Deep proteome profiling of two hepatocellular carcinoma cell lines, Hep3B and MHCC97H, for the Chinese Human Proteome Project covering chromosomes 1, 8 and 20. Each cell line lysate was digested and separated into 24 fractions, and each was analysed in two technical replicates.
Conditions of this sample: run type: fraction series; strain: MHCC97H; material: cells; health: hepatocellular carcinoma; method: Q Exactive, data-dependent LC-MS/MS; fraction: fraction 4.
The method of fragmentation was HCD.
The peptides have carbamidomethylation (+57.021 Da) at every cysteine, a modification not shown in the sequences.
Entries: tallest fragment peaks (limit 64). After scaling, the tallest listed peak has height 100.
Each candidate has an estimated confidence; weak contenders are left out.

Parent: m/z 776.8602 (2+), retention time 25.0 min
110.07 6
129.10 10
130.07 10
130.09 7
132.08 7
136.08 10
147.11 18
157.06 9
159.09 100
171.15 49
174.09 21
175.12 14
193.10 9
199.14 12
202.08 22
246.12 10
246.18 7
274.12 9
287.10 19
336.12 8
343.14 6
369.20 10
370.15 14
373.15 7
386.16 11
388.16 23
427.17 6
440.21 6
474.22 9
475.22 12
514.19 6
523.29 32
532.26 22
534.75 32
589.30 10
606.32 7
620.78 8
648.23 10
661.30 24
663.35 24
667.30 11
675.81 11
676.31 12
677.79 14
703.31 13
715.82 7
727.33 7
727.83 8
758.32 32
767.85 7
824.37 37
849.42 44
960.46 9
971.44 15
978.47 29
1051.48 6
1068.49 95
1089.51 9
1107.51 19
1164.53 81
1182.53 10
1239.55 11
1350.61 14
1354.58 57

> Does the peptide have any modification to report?
Yes. To be listed: deamidation on N3.

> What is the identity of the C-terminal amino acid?
The residue is arginine (R).

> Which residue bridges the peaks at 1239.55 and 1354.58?
Taking the difference yields 115.03, in agreement with asparagine (N) with deamidation, residue mass 115.03.

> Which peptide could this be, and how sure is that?
VVN[+0.9840]GNPFYEYGHR (high, 99%)

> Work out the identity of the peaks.
110.07,immonium H
136.08,immonium Y
171.15,a2
175.12,y1
199.14,b2
287.10,internal-N[+0.9840]GN
369.20,y3
386.16,internal-VN[+0.9840]GN
532.26,y4
534.75,y8++
661.30,y5
677.79,y11++
727.33,y12++
727.83,y12++ M+1
824.37,y6
971.44,y7
1068.49,y8
1182.53,y9
1239.55,y10
1354.58,y11

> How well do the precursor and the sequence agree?
m/z calculated: 776.8626. Resulting error: -3.1 ppm.

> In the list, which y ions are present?
y1, y3, y4, y5, y6, y7, y8, y9, y10, y11 and y12.